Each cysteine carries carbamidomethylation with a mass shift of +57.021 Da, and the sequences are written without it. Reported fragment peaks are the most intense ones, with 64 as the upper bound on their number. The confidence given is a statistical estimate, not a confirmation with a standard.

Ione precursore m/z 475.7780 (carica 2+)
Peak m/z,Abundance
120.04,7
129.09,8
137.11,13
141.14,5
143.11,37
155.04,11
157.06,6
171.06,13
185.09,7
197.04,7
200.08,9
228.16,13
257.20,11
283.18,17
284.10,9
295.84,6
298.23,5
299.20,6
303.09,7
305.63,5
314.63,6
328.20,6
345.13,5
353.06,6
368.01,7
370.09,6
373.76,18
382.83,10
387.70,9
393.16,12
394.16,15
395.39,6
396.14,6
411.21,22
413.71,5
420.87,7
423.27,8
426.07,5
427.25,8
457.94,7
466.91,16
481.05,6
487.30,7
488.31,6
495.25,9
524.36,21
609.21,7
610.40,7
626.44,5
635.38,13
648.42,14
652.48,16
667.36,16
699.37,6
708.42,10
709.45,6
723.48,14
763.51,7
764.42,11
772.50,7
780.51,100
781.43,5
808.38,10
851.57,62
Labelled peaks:
y1 +K(+8): 155.04
y3 +GA: 283.18
y4 +Q: 411.21
y5 +I: 524.36
y6 +Q: 652.48
y7 +A: 723.48
y8 +G: 780.51
y9 +A: 851.57
b2 +VA: 171.06
b3 +G: 228.16
b4 +A: 299.20
b5 +Q: 427.25
y1-18: 137.11
y4-18: 393.16
y4-17: 394.16
y6-17: 635.38
y8-17: 763.51
b8-17: 708.42
a2: 143.11
a3: 200.08
precursor-18^2+: 466.91
y8 isotope: 781.43
First choice: VAGAQIQGAK(+8), 99%
PTMs: a heavy SILAC label on K10; Molecular formula: C34[13C]6H71N11[15N]2O13; Calculated mass: 949.5436 Da; Intensity explained: 58%; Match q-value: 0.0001; Observed mass: 949.541 Da; Order not shown by the fragments: G8-A9

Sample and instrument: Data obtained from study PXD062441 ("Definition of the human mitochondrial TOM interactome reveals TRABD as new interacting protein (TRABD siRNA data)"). Biological source: Homo sapiens. Recorded for this sample: strain: HEK293 Flp-In T-REx; material: whole cell lysate; medium: SILAC DMEM high glucose with 10% dialyzed FBS; time: 72 h after siRNA transfection; silac mix: TRABD siRNA versus non-targeting siRNA. The digest was prepared with trypsin. The instrument in this experiment was Orbitrap Ascend; ions were fragmented by HCD. Fragment masses are of low resolution, good to about 0.5 m/z.